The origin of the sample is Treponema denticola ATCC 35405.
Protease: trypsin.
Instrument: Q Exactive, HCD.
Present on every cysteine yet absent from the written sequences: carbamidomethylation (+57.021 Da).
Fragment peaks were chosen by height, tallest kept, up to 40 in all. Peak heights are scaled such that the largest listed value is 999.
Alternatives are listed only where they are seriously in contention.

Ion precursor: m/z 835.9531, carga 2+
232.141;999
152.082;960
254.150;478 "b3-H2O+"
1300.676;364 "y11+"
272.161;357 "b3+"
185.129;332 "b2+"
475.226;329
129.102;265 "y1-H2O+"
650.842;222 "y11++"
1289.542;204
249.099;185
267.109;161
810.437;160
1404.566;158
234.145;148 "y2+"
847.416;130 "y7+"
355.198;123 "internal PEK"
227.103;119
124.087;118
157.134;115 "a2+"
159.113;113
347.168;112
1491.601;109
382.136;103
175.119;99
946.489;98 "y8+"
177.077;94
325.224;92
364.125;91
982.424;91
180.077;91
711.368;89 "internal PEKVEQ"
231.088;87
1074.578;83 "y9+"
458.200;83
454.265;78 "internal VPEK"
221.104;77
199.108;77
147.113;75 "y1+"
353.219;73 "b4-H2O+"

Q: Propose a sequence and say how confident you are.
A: IASVPEKVEQVQESK - 99%

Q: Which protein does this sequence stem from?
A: LysM domain protein (TDE_2281, Q73KD7), residues 206 to 220.

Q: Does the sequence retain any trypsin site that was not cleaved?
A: Number missed: 1, directly after K7.

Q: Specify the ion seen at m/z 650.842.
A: It is y11++ at m/z 650.842: the last 11 residues (PEKVEQVQESK), charge 2+.